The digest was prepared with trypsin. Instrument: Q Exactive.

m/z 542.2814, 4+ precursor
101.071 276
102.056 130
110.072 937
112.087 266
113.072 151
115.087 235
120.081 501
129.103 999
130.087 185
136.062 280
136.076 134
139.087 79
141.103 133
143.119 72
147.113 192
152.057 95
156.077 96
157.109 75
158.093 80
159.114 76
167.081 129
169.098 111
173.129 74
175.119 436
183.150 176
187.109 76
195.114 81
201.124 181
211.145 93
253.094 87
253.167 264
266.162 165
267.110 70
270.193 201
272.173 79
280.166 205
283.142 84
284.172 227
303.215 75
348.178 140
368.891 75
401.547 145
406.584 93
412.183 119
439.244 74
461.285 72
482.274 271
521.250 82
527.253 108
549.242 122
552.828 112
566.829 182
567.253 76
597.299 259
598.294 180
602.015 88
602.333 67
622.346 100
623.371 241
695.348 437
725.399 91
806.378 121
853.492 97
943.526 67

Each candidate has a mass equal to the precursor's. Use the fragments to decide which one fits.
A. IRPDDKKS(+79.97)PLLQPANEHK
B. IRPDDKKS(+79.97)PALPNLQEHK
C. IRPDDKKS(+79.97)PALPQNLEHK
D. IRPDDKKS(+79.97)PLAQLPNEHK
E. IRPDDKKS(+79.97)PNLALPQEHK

IRPDDKKS(+79.97)PLLQPANEHK, choice A. Matched b and y ions stand at 11 for A, 7 for B, 7 for C, 8 for D and 7 for E.

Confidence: confident, 99%
Ion assignments: 101.071 = Imm-Q, 102.056 = Imm-E, 110.072 = Imm-H, 112.087 = Imm-R-NH3, 129.103 = y(1)-H2O, 130.087 = y(1)-NH3, 141.103 = PA-CO internal, 147.113 = y(1), 169.098 = PA internal, 175.119 = b(3)-H2O++, 183.150 = PL-CO internal, 211.145 = PL internal, 253.167 = b(2)-NH3, 266.162 = y(2)-H2O, 267.110 = EH internal, 270.193 = b(2), 283.142 = PAN internal, 284.172 = y(2), 348.178 = y(6)++, 412.183 = PANE internal, 482.274 = b(4), 521.250 = KKS(+79.97)P internal, 527.253 = y(4), 549.242 = PANEH internal, 566.829 = b(10)-H3PO4++, 597.299 = b(5), 598.294 = y(5), 623.371 = b(11)-H3PO4++, 695.348 = y(6), 725.399 = b(6), 806.378 = y(7)-NH3, 853.492 = b(7)